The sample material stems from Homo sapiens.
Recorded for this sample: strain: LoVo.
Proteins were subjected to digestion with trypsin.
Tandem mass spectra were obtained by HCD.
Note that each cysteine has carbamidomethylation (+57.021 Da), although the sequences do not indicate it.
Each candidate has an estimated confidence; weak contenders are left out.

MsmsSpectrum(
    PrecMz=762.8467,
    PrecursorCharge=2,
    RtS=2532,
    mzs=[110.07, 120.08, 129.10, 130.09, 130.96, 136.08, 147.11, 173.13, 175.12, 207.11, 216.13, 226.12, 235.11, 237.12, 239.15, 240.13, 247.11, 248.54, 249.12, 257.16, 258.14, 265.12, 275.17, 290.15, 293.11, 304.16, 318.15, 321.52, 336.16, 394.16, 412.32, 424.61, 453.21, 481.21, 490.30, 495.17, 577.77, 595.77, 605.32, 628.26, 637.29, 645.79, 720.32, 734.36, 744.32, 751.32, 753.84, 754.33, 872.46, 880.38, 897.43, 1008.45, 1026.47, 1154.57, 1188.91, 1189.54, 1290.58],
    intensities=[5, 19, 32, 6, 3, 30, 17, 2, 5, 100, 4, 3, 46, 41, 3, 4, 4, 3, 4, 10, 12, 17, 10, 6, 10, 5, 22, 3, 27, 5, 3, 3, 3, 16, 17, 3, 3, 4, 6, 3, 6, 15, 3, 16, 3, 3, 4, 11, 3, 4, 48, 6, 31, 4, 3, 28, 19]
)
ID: SFTYEYEDSKQK
Certainty: secure
Not ruled out: none
Molecular formula: C68H97N15O25
Mass error: +0.6 ppm
Matched intensity: 87%
Cleavages seen: 9 of 11
Source protein: Ankyrin repeat domain-containing protein 11 (ANKRD11, Q6UB99)
Species: Homo sapiens
Order not shown by the fragments: S1-F2, S9-K10
Marked peaks: F immonium at 120.08 | y1-H2O at 129.10 | y1-NH3 at 130.09 | Y immonium at 136.08 | y1 at 147.11 | a2 at 207.11 | int. SK at 216.13 | b2 at 235.11 | int. TY-CO at 237.12 | int. TY-H2O at 247.11 | int. FT at 249.12 | y2-H2O at 257.16 | y2-NH3 at 258.14 | int. TY at 265.12 | y2 at 275.17 | int. YE at 293.11 | b3-H2O at 318.15 | b3 at 336.16 | int. TYE at 394.16 | b4-H2O at 481.21 | y4 at 490.30 | int. YEDS at 495.17 | y5 at 605.32 | b5 at 628.26 | y10++ at 645.79 | y6 at 734.36 | parent-H2O++ at 753.84 | parent-NH3++ at 754.33 | y7 at 897.43 | y8 at 1026.47 | y9 at 1189.54 | y10 at 1290.58